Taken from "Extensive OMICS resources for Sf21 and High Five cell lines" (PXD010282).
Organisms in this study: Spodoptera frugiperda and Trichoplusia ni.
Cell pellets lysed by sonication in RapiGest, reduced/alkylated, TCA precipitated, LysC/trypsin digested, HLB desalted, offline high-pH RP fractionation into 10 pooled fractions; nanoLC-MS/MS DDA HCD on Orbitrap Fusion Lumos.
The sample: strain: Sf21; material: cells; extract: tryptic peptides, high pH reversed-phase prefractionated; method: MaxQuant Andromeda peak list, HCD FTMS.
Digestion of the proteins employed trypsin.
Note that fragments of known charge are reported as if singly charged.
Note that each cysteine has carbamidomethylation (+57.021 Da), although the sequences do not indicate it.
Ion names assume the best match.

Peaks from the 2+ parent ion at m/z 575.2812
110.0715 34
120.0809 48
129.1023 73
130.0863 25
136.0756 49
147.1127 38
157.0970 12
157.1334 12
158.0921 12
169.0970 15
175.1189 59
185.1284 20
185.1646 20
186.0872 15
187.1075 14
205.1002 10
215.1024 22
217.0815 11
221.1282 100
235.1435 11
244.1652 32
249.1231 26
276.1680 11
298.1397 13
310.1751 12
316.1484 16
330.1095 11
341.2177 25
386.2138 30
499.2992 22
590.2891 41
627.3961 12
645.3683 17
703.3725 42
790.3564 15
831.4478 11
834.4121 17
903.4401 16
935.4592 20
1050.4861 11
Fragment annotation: y1 +R 175.1189, y5 590.2891, y6 +L 703.3725, y7 +M 834.4121, y8 +T 935.4592, y9 +D 1050.4861, b2 +VD 215.1024, b3 +T 316.1484, y1-NH3 158.0921, b3-H2O 298.1397, a2 187.1075
Putative IDs:
  VDTMLTNAER (99%)
Mods: none; Elemental formula: C46H80N14O18S; Monoisotopic mass: 1148.5496 Da; Mass error: -1.5 ppm; Bond coverage: 6 of 9; Residues the ladder does not order: T6-E9